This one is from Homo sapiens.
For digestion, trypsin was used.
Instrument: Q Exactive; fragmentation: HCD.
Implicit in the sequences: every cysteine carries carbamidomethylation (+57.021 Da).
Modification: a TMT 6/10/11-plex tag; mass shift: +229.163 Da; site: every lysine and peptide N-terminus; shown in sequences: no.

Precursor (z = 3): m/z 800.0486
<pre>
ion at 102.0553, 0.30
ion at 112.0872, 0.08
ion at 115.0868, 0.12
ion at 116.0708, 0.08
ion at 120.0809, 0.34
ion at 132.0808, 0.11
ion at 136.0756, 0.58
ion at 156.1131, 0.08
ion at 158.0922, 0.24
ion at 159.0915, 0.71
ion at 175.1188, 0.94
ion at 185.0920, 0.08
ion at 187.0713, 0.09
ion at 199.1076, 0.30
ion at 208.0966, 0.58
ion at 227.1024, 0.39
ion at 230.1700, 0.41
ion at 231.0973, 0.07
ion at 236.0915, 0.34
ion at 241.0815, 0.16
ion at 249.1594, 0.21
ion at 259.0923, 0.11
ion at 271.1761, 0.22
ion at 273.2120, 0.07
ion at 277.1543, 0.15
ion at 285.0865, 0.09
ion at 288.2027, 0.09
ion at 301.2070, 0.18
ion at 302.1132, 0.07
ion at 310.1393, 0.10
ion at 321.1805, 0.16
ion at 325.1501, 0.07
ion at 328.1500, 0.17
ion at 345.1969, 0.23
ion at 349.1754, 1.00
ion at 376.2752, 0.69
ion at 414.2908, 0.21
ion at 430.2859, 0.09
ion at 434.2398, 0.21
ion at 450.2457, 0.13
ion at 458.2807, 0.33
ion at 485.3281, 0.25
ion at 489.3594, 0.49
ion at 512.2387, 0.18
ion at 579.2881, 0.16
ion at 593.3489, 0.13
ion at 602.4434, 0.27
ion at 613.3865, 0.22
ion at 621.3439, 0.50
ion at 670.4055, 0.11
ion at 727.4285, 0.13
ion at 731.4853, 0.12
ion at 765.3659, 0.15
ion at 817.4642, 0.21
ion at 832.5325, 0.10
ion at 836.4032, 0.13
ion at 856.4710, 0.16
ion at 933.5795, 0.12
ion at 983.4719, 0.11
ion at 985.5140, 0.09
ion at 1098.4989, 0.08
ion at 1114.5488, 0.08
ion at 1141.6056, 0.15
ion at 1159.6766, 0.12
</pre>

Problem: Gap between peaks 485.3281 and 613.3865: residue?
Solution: The gap comes to 128.0584. The residue that fits is glutamine (Q), residue mass 128.0586.

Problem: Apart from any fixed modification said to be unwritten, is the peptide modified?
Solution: Nope.

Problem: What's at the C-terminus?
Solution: R (arginine).

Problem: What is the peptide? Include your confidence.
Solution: AIAQGGEEEWDFAWEQFR
Estimated confidence: 99%

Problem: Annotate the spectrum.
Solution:
| m/z | ion |
|---|---|
| 102.0553 | imm. E |
| 112.0872 | imm. R-NH3 |
| 120.0809 | imm. F |
| 158.0922 | y1-NH3+ |
| 159.0915 | imm. W |
| 175.1188 | y1+ |
| 230.1700 | cleaved tag |
| 273.2120 | a1+ |
| 301.2070 | b1+ |
| 414.2908 | b2+ |
| 450.2457 | y3+ |
| 485.3281 | b3+ |
| 579.2881 | y4+ |
| 613.3865 | b4+ |
| 670.4055 | b5+ |
| 727.4285 | b6+ |
| 765.3659 | y5+ |
| 836.4032 | y6+ |
| 856.4710 | b7+ |
| 983.4719 | y7+ |
| 985.5140 | b8+ |
| 1098.4989 | y8+ |
| 1114.5488 | b9+ |

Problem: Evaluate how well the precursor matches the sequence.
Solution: The mass error is +0.5 ppm, as the calculated m/z is 800.0482.